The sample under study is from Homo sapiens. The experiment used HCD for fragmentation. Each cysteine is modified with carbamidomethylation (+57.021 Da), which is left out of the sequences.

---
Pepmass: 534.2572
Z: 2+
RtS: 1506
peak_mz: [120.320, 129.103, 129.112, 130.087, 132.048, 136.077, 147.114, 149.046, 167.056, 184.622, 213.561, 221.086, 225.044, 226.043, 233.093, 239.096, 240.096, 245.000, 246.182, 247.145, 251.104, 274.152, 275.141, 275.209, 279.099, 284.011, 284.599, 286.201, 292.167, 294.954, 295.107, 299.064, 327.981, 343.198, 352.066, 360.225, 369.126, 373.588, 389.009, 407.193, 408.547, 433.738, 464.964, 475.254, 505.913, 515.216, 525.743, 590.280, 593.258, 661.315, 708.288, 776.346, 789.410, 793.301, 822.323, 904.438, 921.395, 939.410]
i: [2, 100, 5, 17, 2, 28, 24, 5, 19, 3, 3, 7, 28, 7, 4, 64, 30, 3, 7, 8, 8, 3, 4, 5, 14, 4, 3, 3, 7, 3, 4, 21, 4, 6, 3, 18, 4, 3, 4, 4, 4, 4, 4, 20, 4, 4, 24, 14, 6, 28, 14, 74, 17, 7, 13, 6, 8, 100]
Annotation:
y1: 147.11
y2: 246.18
y3: 360.23
y4: 475.25
y5: 590.28
y6: 661.32
y7: 776.35
y8: 939.41
b2: 292.17
b3: 407.19
b5: 593.26
b6: 708.29
b7: 822.32
b8: 921.40
y1-H2O: 129.10
y1-NH3: 130.09
y3-NH3: 343.20
b2-H2O: 274.15
b2-NH3: 275.14
precursor-NH3 2+: 525.74
internal YD-CO: 251.10
internal YD: 279.10
imm(Y): 136.08
First choice: KYDADDNVK
Probability correct: 99%
Could also be: none
Mods: none | Chemical formula: C45H70N12O18 | Calculated monoisotopic mass: 1066.4931 Da | Mass error: +6.3 ppm | Observed mass: 1066.500 Da